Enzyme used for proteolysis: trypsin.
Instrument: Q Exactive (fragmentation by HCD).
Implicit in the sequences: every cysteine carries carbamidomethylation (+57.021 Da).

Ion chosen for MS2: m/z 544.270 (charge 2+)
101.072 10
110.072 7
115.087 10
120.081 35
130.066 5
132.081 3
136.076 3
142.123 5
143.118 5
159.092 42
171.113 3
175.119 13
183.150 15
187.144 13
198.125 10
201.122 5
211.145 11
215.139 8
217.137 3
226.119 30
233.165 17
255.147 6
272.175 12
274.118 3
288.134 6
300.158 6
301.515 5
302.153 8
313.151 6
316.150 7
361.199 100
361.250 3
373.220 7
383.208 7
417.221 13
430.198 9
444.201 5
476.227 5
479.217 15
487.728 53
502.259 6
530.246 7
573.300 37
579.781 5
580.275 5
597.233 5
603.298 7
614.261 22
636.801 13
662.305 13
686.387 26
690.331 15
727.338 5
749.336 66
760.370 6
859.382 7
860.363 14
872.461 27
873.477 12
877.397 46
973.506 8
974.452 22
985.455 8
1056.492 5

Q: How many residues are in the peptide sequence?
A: 8 residues.

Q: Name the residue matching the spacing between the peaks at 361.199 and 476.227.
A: The spacing comes out at 115.028. That corresponds to aspartate (D), residue mass 115.027.

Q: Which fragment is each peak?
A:
Imm-Q	101.072
Imm-W	159.092
y1	175.119
a2	183.150
PQ-CO internal	198.125
b2	211.145
PQ internal	226.119
SW internal	274.118
PQS internal	313.151
y2	361.199
y6-H2O++	430.198
y3	476.227
y7-NH3++	479.217
y7++	487.728
PQSWD internal	614.261
y4	662.305
b6	727.338
y5	749.336
y6-H2O	859.382
y6-NH3	860.363
y6	877.397
y7	974.452

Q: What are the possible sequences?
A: LPQSWDWR, confident

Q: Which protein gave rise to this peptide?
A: Cathepsin Z (CTSZ, A0A8V0YVC1, Gallus gallus), residues 63 to 70.